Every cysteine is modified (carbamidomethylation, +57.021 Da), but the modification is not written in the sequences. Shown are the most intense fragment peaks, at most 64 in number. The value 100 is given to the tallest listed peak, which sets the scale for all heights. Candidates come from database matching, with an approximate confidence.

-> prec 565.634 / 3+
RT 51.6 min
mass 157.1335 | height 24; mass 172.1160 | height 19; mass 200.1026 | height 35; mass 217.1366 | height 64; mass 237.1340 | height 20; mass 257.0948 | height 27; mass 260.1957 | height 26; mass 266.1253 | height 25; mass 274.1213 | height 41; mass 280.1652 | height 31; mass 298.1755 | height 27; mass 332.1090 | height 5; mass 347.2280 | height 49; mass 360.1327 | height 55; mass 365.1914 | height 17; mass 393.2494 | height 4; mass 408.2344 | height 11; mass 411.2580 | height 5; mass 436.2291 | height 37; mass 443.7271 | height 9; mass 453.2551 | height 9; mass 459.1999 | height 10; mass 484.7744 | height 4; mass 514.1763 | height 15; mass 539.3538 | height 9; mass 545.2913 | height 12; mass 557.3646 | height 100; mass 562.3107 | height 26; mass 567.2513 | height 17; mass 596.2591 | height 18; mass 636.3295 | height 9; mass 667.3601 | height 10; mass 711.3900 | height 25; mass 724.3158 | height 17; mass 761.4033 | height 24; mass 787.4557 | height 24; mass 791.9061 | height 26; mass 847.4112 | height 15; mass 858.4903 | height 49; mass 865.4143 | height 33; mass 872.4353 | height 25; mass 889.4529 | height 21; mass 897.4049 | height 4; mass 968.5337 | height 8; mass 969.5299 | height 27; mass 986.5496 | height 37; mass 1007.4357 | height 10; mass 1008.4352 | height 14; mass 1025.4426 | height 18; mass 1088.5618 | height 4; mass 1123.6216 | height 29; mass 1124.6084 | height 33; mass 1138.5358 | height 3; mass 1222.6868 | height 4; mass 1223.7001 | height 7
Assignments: {"y2 +LK": 260.20, "y3 +S": 347.23, "y5 +PL": 557.36, "y7 +TE": 787.46, "y8 +A": 858.49, "y9 +Q": 986.55, "y10++ +H": 562.31, "y11 +V": 1222.69, "y13++ +AQ": 711.39, "b2 +LC": 274.12, "b10": 1138.54, "y5-H2O": 539.35, "y9-H2O": 968.53, "y9-NH3": 969.53, "y9-H2O++": 484.77, "y12-NH3++": 667.36, "int PLS-H2O": 280.17, "int PLS": 298.18, "int CAQ": 360.13, "int QVH": 365.19, "int PLSL": 411.26, "int AQVH": 436.23, "int CAQV": 459.20}
Possible peptides:
* LCAQVHQATEPLSLK [almost certain]
Mods: only the fixed ones
Backbone bonds with an ion: 9 of 14
Residues the ladder does not order: L1-C2, A3-Q4, T9-E10, P11-L12, L14-K15

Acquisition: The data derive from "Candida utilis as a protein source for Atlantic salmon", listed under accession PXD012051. The origin of the sample is Salmo salar. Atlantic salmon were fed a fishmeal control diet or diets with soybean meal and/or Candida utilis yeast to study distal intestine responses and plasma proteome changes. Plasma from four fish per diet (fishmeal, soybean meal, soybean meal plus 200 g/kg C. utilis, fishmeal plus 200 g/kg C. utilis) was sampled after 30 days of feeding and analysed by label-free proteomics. Conditions of this sample: material: blood plasma. Enzyme used for proteolysis: trypsin. MS used: Q Exactive.